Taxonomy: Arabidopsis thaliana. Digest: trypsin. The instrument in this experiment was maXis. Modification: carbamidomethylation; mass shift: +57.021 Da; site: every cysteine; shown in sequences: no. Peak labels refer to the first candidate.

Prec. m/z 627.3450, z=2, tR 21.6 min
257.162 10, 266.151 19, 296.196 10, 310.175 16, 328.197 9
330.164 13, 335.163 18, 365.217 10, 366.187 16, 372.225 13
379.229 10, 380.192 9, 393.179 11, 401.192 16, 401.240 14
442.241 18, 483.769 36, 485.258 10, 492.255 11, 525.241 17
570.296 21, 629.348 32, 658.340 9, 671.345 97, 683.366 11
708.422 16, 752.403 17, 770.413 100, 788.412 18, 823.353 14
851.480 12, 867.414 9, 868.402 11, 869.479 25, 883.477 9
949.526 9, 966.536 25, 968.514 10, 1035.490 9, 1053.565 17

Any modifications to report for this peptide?
No, nothing to report.

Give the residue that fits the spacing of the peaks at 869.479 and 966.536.
The difference is 97.057, which corresponds to proline (P), residue mass 97.053.

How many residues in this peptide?
A total of 12 residues.

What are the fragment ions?
442.241,y4
570.296,y5
671.345,y6
770.413,y7
869.479,y8
966.536,y9
483.769,y9^2
1053.565,y10
883.477,b9
752.403,y7-H2O
851.480,y8-H2O
296.196,int(PVV)

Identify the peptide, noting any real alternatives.
LSSPVVTQASHK
Estimated probability: 0.99

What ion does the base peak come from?
Identity of m/z 770.413: y7 - the last 7 residues (VTQASHK), charge 1+.

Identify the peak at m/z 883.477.
The peak at m/z 883.477 is assigned to b9, which represents the first 9 residues (LSSPVVTQA), charge 1+.